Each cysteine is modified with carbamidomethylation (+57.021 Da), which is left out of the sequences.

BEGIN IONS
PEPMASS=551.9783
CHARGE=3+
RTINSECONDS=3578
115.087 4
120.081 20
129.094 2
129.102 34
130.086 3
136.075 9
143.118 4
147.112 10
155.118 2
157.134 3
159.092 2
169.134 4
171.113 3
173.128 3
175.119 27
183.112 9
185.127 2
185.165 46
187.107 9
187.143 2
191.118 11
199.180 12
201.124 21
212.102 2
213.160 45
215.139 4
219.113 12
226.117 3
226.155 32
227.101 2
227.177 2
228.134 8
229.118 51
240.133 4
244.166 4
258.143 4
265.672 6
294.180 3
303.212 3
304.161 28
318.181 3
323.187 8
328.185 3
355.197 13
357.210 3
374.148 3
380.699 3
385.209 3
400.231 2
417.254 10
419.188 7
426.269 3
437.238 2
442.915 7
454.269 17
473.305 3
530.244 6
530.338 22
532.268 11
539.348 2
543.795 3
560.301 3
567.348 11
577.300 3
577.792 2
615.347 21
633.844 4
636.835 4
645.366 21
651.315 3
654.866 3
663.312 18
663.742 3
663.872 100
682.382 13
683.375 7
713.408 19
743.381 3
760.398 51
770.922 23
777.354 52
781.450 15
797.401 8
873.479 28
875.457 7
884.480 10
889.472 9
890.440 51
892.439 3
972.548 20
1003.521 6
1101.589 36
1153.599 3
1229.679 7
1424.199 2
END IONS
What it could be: {"IDVPKEVIDDLNKR": 0.99}
Modified residues: none
Explained intensity: 53%
Cleavages seen: 13 of 13
From protein: Epoxide hydrolase (EH1, B3U0E6)
Protein positions: 52-65
Neutral mass: 1652.913 Da
Order not fixed by the main ion series: none
Annotated peaks:
y1	175.12
a2	201.12
PK internal	226.16
LN internal	228.13
b2	229.12
KE-H2O internal	240.13
KE internal	258.14
y4++	265.67
y2	303.21
y5++	323.19
b3	328.19
PKE internal	355.20
KEV internal	357.21
y6++	380.70
y3-NH3	400.23
y3	417.25
y7++	437.24
y11+++	442.92
VPKE internal	454.27
y4	530.34
PKEVI internal	567.35
y10++	615.35
y5	645.37
y11-H2O++	654.87
y11++	663.87
b6	682.38
y12++	713.41
y6-NH3	743.38
y6	760.40
y13++	770.92
b7	781.45
y7	873.48
y8	972.55
y9	1101.59
y10	1229.68
Probably mixed in: VLINMIDER (2+, m/z 551.80): b2 213.16, y2 304.16, y3 419.19, y4 532.27, y5 663.31, y6 777.35, y7 890.44, y8 1003.52

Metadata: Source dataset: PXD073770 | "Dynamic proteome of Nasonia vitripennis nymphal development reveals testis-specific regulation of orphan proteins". Sample source (organism): Nasonia vitripennis. Digested with trypsin. Spectra were acquired on Q Exactive HF.